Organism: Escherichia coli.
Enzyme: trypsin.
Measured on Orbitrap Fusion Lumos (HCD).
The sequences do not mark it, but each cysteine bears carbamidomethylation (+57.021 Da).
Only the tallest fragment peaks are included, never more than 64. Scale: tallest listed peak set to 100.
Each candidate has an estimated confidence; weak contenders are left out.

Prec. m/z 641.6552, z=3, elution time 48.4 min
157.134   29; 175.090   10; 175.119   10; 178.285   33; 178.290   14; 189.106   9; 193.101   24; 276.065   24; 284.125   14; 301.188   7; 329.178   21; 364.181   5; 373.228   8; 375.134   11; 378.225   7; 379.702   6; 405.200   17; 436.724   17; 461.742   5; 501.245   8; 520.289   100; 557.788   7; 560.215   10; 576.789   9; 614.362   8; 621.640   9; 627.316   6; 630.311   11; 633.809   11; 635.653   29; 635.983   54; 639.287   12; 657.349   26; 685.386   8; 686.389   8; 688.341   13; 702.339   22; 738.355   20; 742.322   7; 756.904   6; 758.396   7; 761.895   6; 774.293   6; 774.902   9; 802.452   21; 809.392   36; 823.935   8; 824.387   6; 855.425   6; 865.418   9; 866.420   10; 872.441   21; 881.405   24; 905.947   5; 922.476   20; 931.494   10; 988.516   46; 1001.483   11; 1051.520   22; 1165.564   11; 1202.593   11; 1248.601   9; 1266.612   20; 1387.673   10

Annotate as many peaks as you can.
y1 +R at 175.12, y4 +PFT at 520.29, y5 +H at 657.35, y5 2+ at 329.18, y6 +T at 758.40, y6 2+ at 379.70, y7 +N at 872.44, y7 2+ at 436.72, y8 +E at 1001.48, y8 2+ at 501.25, y9 2+ +L at 557.79, b6 at 639.29, b7 +V at 738.36, b8 +A at 809.39, b8 2+ at 405.20, b9 +L at 922.48, b9 2+ at 461.74, b10 +E at 1051.52, b11 +N at 1165.56, b12 +T at 1266.61, b12 2+ at 633.81, b13 2+ +H at 702.34, b12-H2O at 1248.60, prec-H2O 3+ at 635.65, prec-NH3 3+ at 635.98

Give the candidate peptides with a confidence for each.
#1 (-17.03)-QANRGEVALENTHPFTR	almost certain

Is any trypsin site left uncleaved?
Number missed: 1, directly after R4.